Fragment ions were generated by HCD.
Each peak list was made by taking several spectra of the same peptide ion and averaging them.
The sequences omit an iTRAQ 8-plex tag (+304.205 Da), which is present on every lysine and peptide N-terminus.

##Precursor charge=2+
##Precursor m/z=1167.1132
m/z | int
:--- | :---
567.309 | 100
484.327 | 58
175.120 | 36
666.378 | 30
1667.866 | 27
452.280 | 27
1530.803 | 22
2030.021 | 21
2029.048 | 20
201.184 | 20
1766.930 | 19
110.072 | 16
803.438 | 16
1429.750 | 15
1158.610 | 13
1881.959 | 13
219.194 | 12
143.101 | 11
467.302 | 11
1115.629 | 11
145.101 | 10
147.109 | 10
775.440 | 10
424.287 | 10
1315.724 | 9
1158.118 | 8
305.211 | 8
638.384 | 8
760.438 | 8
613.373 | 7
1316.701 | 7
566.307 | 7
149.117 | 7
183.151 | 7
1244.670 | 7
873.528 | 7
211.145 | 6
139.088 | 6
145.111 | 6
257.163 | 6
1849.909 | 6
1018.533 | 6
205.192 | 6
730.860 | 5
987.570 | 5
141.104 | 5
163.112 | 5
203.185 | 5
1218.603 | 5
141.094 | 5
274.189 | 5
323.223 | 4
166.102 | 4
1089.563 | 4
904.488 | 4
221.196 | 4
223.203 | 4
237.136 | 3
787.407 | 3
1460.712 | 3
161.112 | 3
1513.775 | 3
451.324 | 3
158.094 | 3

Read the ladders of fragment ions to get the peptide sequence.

The precursor m/z of 1167.1132 at charge 2+ translates to a neutral mass of 2332.212 Da.

The y series is read from the C-terminus and starts from water plus a proton (19.018):
y1 175.120: +156.102 = R
y2 274.189: +99.069 = V
y4 484.327: +210.138 = possibly L/I + P
y5 613.373: +129.046 = E
y6 760.438: +147.065 = F
y7 873.528: +113.090 = L/I
y8 987.570: +114.042 = N
y9 1115.629: +128.059 = Q
y10 1244.670: +129.041 = E
y11 1315.724: +71.054 = A
y12 1429.750: +114.026 = N
y13 1530.803: +101.053 = T
y14 1667.866: +137.063 = H
y15 1766.930: +99.064 = V
y16 1881.959: +115.029 = D
Mass difference, last y ion to MH+: 451.26 = F with the terminal +304.21

Reading from the N-terminal end, the b series starts at a proton (1.007):
b1 452.280: +451.273 = F with the terminal +304.21
b2 567.309: +115.029 = D
b3 666.378: +99.069 = V
b4 803.438: +137.060 = H
b5 904.488: +101.050 = T
b6 1018.533: +114.045 = N
b7 1089.563: +71.030 = A
b8 1218.603: +129.040 = E
b10 1460.712: +242.109 = possibly E + L/I, or N + Q
b 1849.909: +389.197 = a gap, left open

Combined: FDVHTNAEQNLFE[gap 210.138]VR. These steps give only the mass of each gap. Any L could be I.

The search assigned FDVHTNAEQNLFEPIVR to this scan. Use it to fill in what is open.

- PI: calculated 210.137, observed 210.138
Total: 2332.212 Da calculated, 2332.212 Da from the precursor.

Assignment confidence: 99%
Ion assignments: 175.120 is y1+, 274.189 is y2+, 484.327 is y4+, 613.373 is y5+, 760.438 is y6+, 873.528 is y7+, 987.570 is y8+, 1115.629 is y9+, 1244.670 is y10+, 1315.724 is y11+, 1429.750 is y12+, 1530.803 is y13+, 1667.866 is y14+, 1766.930 is y15+, 1881.959 is y16+, 452.280 is b1+, 567.309 is b2+, 666.378 is b3+, 803.438 is b4+, 904.488 is b5+, 1018.533 is b6+, 1089.563 is b7+, 1218.603 is b8+, 1460.712 is b10+, 730.860 is b10++, 787.407 is b11++, 1849.909 is b13+, 158.094 is y1-NH3+, 257.163 is y2-NH3+, 467.302 is y4-NH3+, 1513.775 is y13-NH3+, 424.287 is a1+, 638.384 is a3+, 775.440 is a4+, 1158.118 is p-H2O++, 1158.610 is p-NH3++, 183.151 is PI-CO internal, 211.145 is PI internal, 237.136 is VH internal, 110.072 is immonium H, 305.211 is whole tag